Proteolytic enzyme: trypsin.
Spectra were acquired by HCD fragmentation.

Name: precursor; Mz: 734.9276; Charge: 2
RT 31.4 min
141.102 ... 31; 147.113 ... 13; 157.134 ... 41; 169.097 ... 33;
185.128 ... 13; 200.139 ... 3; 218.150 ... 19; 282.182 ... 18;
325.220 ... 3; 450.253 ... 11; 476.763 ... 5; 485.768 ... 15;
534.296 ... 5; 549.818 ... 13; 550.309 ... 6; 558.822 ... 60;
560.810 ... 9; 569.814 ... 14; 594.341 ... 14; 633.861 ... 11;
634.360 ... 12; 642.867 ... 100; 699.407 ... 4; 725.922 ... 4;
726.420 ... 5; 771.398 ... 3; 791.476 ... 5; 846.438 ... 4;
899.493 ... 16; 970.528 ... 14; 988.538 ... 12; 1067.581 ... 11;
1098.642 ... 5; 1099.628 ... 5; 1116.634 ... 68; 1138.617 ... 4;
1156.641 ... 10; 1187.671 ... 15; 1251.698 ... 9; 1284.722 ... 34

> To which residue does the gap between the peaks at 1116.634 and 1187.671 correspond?
Gap 71.037: alanine (A), residue mass 71.037.

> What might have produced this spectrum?
ALPAPVERTTSKAK (99%)

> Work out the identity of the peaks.
642.867: y12 2+, 1116.634: y10, 558.822: y10 2+, 157.134: a2, 1284.722: y12, 169.097: int. PA, 141.102: int. PA-CO, 218.150: y2, 282.182: b3, 1187.671: y11, 594.341: y11 2+, 549.818: y10-H2O 2+, 147.113: y1, 185.128: b2, 634.360: y12-NH3 2+, 633.861: y12-H2O 2+, 1251.698: b12, 550.309: y10-NH3 2+, 791.476: y7, 726.420: prec-NH3 2+, 699.407: y13 2+, 725.922: prec-H2O 2+, 200.139: y2-H2O

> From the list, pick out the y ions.
y1, y2, y7, y10, y11, y12 and y13.

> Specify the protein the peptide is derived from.
Immunoglobulin heavy constant mu (IGHM, H9GZQ9), residues 334 to 347.

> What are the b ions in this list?
b2, b3 and b12.